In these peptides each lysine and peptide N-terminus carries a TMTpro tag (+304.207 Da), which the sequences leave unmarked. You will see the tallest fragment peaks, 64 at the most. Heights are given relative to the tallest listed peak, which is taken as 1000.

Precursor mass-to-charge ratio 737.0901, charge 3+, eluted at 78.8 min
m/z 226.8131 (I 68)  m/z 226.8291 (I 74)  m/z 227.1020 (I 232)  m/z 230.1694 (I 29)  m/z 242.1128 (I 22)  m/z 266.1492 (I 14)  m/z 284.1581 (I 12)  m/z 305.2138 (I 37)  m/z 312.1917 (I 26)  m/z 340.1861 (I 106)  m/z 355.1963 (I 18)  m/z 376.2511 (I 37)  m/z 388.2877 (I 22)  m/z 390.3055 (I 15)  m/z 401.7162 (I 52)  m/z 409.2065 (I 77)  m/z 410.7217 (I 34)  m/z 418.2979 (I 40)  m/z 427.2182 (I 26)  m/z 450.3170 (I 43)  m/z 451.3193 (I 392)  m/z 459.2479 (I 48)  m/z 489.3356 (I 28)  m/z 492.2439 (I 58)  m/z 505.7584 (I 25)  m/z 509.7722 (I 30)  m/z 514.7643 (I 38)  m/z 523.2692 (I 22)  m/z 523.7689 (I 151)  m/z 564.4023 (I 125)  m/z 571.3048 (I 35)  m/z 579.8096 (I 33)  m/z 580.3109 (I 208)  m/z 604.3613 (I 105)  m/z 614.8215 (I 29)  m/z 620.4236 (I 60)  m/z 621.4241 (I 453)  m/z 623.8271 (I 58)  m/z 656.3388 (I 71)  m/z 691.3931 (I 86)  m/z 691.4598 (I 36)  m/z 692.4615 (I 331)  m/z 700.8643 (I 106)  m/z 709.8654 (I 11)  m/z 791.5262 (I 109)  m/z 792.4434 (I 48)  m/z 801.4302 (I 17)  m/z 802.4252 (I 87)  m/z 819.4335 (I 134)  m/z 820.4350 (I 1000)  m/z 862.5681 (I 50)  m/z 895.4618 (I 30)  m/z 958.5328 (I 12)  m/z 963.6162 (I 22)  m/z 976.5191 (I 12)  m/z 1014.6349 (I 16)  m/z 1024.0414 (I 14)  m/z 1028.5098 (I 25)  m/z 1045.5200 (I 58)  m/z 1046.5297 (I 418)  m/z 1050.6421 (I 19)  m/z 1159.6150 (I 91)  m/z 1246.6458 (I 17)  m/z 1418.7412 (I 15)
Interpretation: ALDSEPELSTAVAGLK
Confidence: very high
Other contenders: n/a
Chemical formula: C85[13C]14H167N19[15N]4O32
Theoretical neutral mass: 2208.2499 Da
Error: -0.6 ppm
Bond coverage: 14 of 15
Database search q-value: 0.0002
From protein: TPR-domain containing protein (Bd0126, Q6MRG0)
Location: 90-105
Organism: Bdellovibrio bacteriovorus
Stretches of unproven order: P6-E7
Matched peaks:
m/z 226.8131 (I 68)(unknown)  m/z 226.8291 (I 74)(unknown)  m/z 227.1020 (I 232)(int(EP))  m/z 230.1694 (I 29)(unknown)  m/z 242.1128 (I 22)(unknown)  m/z 266.1492 (I 14)(unknown)  m/z 284.1581 (I 12)(unknown)  m/z 305.2138 (I 37)(intact tag)  m/z 312.1917 (I 26)(unknown)  m/z 340.1861 (I 106)(int(PEL))  m/z 355.1963 (I 18)(unknown)  m/z 376.2511 (I 37)(b1)  m/z 388.2877 (I 22)(unknown)  m/z 390.3055 (I 15)(unknown)  m/z 401.7162 (I 52)(unknown)  m/z 409.2065 (I 77)(unknown)  m/z 410.7217 (I 34)(unknown)  m/z 418.2979 (I 40)(unknown)  m/z 427.2182 (I 26)(int(PELS))  m/z 450.3170 (I 43)(unknown)  m/z 451.3193 (I 392)(y1)  m/z 459.2479 (I 48)(unknown)  m/z 489.3356 (I 28)(b2)  m/z 492.2439 (I 58)(unknown)  m/z 505.7584 (I 25)(unknown)  m/z 509.7722 (I 30)(unknown)  m/z 514.7643 (I 38)(unknown)  m/z 523.2692 (I 22)(unknown)  m/z 523.7689 (I 151)(unknown)  m/z 564.4023 (I 125)(y2)  m/z 571.3048 (I 35)(unknown)  m/z 579.8096 (I 33)(unknown)  m/z 580.3109 (I 208)(unknown)  m/z 604.3613 (I 105)(b3)  m/z 614.8215 (I 29)(unknown)  m/z 620.4236 (I 60)(unknown)  m/z 621.4241 (I 453)(y3)  m/z 623.8271 (I 58)(unknown)  m/z 656.3388 (I 71)(unknown)  m/z 691.3931 (I 86)(b4)  m/z 691.4598 (I 36)(unknown)  m/z 692.4615 (I 331)(y4)  m/z 700.8643 (I 106)(unknown)  m/z 709.8654 (I 11)(unknown)  m/z 791.5262 (I 109)(y5)  m/z 792.4434 (I 48)(a5)  m/z 801.4302 (I 17)(unknown)  m/z 802.4252 (I 87)(b5-H2O)  m/z 819.4335 (I 134)(unknown)  m/z 820.4350 (I 1000)(b5)  m/z 862.5681 (I 50)(y6)  m/z 895.4618 (I 30)(unknown)  m/z 958.5328 (I 12)(unknown)  m/z 963.6162 (I 22)(y7)  m/z 976.5191 (I 12)(unknown)  m/z 1014.6349 (I 16)(unknown)  m/z 1024.0414 (I 14)(unknown)  m/z 1028.5098 (I 25)(unknown)  m/z 1045.5200 (I 58)(unknown)  m/z 1046.5297 (I 418)(b7)  m/z 1050.6421 (I 19)(y8)  m/z 1159.6150 (I 91)(b8)  m/z 1246.6458 (I 17)(b9)  m/z 1418.7412 (I 15)(b11)

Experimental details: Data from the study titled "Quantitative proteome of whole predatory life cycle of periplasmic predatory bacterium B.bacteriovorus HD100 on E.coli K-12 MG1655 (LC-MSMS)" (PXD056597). The sample analysed here came from Bdellovibrio bacteriovorus HD100. Conditions of this sample: strain: HD100 and K-12 MG1655; material: cell pellet; genotype: wild type; medium: Ca/HEPES buffer. Protein cleavage by trypsin. Instrument used: Orbitrap Fusion Lumos.